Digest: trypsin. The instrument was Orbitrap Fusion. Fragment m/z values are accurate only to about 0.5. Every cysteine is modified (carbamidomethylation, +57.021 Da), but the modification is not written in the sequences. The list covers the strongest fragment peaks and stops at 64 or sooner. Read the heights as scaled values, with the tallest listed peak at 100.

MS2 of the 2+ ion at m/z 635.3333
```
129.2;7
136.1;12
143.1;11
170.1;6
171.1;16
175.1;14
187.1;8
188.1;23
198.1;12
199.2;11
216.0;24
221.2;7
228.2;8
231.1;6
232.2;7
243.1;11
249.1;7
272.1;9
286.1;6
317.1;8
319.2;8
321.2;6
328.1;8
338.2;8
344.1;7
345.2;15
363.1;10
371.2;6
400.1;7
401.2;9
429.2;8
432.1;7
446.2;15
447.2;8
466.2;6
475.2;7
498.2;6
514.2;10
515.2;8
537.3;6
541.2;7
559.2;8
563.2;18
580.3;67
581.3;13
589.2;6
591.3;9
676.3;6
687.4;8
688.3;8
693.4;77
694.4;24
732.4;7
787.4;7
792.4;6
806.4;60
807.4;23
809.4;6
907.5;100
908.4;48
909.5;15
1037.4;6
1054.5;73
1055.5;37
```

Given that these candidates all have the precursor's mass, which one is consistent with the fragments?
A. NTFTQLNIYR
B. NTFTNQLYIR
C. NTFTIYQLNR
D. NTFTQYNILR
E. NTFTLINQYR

E

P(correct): 99%
Peak identities:
m/z 136.1: immonium Y
m/z 175.1: y(1)
m/z 188.1: a(2)
m/z 198.1: b(2)-H2O
m/z 216.0: b(2)
m/z 321.2: y(2)-NH3
m/z 338.2: y(2)
m/z 345.2: b(3)-H2O
m/z 363.1: b(3)
m/z 446.2: b(4)-H2O
m/z 466.2: y(3)
m/z 559.2: b(5)-H2O
m/z 563.2: y(4)-NH3
m/z 580.3: y(4)
m/z 581.3: y(4)+i
m/z 676.3: y(5)-NH3
m/z 693.4: y(5)
m/z 694.4: y(5)+i
m/z 787.4: b(7)-NH3
m/z 806.4: y(6)
m/z 807.4: y(6)+i
m/z 907.5: y(7)
m/z 908.4: y(7)+i
m/z 1054.5: y(8)
m/z 1055.5: y(8)+i